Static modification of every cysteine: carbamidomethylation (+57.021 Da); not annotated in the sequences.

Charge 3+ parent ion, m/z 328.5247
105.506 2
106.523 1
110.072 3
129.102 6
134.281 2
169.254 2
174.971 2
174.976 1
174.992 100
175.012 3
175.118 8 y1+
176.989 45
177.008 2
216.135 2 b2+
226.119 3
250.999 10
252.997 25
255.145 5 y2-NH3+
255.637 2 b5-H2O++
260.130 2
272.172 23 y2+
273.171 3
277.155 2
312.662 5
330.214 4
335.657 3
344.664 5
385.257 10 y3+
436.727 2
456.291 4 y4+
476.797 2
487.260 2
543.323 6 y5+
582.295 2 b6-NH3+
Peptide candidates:
1) KSPQSALPR, probability 0.99
PTMs: none | Chemical formula: C42H74N14O13 | Monoisotopic mass: 982.5560 Da | Error: -3.8 ppm | Explained intensity: 20% | Cleavages seen: 6 of 8 | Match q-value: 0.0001

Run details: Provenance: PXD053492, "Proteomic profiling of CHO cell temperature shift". Source species: Cricetulus griseus. Cells were lysed in RIPA buffer with sonication, then digested with trypsin by semi-automated SP3. Peptides were separated by nano C18 reversed-phase LC with a 150 min gradient and analysed by Orbitrap DDA (top 20 HCD) in positive mode. The proteins underwent trypsin digestion. Acquired on Orbitrap Eclipse with HCD.